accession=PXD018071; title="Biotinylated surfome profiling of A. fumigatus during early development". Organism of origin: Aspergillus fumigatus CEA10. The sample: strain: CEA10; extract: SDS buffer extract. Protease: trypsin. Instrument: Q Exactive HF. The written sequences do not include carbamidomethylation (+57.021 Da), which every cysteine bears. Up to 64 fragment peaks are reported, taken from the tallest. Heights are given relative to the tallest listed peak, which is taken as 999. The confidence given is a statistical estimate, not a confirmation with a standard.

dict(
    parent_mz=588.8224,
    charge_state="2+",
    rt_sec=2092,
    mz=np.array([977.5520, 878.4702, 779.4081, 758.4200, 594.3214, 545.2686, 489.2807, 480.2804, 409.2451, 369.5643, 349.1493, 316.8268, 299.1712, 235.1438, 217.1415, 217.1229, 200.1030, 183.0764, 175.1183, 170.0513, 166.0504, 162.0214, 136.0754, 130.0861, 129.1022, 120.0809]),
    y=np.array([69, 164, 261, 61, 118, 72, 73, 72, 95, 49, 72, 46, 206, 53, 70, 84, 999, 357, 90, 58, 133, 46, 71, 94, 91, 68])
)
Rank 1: AQVVGQGGAYVK
Confidence: firm
Monoisotopic mass: 1175.6299 Da
Intensity explained: 77%
Backbone bonds with an ion: 6 of 11
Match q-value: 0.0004
Protein's organism: Aspergillus fumigatus
Order not fixed by the main ion series: A1-Q2, G5-Q6, Y10-K12
Matched peaks:
| m/z | ion |
|---|---|
| 129.1022 | y(1)-18 |
| 130.0861 | y(1)-17 |
| 136.0754 | imm(Y) |
| 183.0764 | b(2)-17 |
| 200.1030 | b(2) |
| 299.1712 | b(3) |
| 349.1493 | int(GGAY) |
| 409.2451 | y(3) |
| 480.2804 | y(4) |
| 489.2807 | y(10)^2 |
| 594.3214 | y(6) |
| 779.4081 | y(8) |
| 878.4702 | y(9) |
| 977.5520 | y(10) |